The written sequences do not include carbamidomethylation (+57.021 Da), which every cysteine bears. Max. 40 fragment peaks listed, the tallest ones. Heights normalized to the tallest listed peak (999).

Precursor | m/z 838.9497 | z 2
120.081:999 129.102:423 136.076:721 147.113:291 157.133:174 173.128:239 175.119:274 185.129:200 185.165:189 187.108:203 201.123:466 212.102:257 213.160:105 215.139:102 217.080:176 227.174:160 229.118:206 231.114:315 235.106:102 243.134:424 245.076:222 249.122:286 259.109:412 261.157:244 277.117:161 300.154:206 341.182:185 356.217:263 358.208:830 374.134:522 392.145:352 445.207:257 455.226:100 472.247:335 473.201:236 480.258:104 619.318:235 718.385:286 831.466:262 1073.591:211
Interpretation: EFDVLELLVFNPNK
Match probability: 0.99
Modifications: none; Explained intensity: 67%; Backbone bonds with an ion: 10 of 13; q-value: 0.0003; Order not fixed by the main ion series: E1-F2, V4-L5, E6-L7
Ion assignments:
m/z 120.081: imm. F
m/z 129.102: y(1)-H2O
m/z 147.113: y(1)
m/z 185.165: internal VL-CO
m/z 212.102: internal NP
m/z 213.160: internal VL
m/z 215.139: internal LE-CO
m/z 227.174: internal LL
m/z 243.134: internal LE
m/z 249.122: a(2)
m/z 259.109: b(2)-H2O
m/z 261.157: y(2)
m/z 277.117: b(2)
m/z 341.182: y(3)-NH3
m/z 356.217: internal LEL
m/z 358.208: y(3)
m/z 374.134: b(3)-H2O
m/z 392.145: b(3)
m/z 455.226: y(4)-NH3
m/z 472.247: y(4)
m/z 473.201: b(4)-H2O
m/z 619.318: y(5)
m/z 718.385: y(6)
m/z 831.466: y(7)
m/z 1073.591: y(9)

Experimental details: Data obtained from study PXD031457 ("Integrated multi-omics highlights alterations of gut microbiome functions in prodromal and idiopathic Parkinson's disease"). Protease used: trypsin. For these measurements the instrument was Q Exactive HF.